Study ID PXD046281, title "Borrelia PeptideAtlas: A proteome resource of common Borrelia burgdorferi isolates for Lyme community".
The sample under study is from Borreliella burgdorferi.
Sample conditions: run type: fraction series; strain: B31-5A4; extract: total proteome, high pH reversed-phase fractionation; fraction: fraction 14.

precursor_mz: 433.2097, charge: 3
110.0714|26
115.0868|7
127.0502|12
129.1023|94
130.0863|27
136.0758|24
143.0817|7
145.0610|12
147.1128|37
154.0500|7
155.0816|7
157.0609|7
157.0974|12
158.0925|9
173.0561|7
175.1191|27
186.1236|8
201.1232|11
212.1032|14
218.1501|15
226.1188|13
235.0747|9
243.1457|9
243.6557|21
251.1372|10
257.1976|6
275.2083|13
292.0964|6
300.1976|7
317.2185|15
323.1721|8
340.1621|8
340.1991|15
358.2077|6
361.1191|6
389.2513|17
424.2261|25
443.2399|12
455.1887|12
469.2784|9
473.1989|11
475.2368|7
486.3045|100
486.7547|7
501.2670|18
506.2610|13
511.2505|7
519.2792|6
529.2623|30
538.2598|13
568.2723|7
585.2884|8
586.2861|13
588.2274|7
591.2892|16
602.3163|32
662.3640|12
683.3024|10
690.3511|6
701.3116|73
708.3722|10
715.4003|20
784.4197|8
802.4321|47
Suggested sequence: unknown
Measured neutral mass: 1296.607 Da